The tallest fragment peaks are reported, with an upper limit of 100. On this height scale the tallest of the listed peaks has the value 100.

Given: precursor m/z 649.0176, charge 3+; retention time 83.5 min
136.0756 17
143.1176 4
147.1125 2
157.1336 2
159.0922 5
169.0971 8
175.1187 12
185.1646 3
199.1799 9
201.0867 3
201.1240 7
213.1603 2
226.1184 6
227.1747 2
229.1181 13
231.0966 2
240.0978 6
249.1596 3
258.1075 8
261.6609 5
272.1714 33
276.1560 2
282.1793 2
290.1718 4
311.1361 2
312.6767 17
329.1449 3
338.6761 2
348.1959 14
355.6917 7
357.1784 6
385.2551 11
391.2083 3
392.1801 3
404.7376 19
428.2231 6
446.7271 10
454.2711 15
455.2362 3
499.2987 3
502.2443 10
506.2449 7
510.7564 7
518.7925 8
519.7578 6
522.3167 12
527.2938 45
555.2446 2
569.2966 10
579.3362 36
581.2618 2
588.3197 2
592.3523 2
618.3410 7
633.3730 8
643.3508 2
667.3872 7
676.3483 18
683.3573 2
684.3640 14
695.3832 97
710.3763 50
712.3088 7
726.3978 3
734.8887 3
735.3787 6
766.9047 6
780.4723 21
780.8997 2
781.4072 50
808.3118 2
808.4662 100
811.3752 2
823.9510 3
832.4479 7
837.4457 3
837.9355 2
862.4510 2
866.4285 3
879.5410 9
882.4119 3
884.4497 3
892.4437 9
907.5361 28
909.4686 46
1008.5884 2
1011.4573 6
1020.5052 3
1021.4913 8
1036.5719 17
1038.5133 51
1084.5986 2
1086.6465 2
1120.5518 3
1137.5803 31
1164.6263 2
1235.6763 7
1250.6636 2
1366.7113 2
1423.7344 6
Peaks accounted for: int. PA at 169.0971 | y1 at 175.1187 | int. IV-CO at 185.1646 | int. AE at 201.0867 | int. VE-CO at 201.1240 | int. IV at 213.1603 | int. VE at 229.1181 | int. EQ-H2O at 240.0978 | int. EQ at 258.1075 | y4 2+ at 261.6609 | y2 at 272.1714 | int. PAI at 282.1793 | y5 2+ at 290.1718 | int. EQA-H2O at 311.1361 | b6 2+ at 312.6767 | int. EQA at 329.1449 | b7 2+ at 348.1959 | y6 2+ at 355.6917 | int. VEQ at 357.1784 | y3 at 385.2551 | y7 2+ at 391.2083 | b8 2+ at 404.7376 | b4 at 428.2231 | y8-NH3 2+ at 446.7271 | b9 2+ at 454.2711 | y8 2+ at 455.2362 | a5 at 499.2987 | y9-H2O 2+ at 510.7564 | b10 2+ at 518.7925 | y9 2+ at 519.7578 | y4 at 522.3167 | b5 at 527.2938 | y10 2+ at 569.2966 | y5 at 579.3362 | b12 2+ at 618.3410 | a7 at 667.3872 | b7 at 695.3832 | y6 at 710.3763 | a8 at 780.4723 | b15 2+ at 780.8997 | y7 at 781.4072 | b8 at 808.4662 | b16 2+ at 837.4457 | a9 at 879.5410 | y8-NH3 at 892.4437 | b9 at 907.5361 | y8 at 909.4686 | a10 at 1008.5884 | y9-H2O at 1020.5052 | y9-NH3 at 1021.4913 | b10 at 1036.5719 | y9 at 1038.5133 | y10-NH3 at 1120.5518 | y10 at 1137.5803 | b11 at 1164.6263 | b12 at 1235.6763 | y11 at 1250.6636 | b13 at 1366.7113 | b14 at 1423.7344
Hits:
1. RAEAVPAIVEQAMGHLPR - near certain
Mods: none
Chemical formula: C84H141N27O24S
Calculated mass: 1944.0363 Da
Error: -2.8 ppm
Matched intensity: 83%
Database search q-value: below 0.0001
Neutral mass: 1944.031 Da
Stretches of unproven order: R1-A4

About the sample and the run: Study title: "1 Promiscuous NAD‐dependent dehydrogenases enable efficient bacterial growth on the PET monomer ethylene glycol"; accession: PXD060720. The sample is from Paracoccus denitrificans SD1. Protein digestion was performed with trypsin. Mass spectrometer: Orbitrap Exploris 480. Fragmentation method: HCD.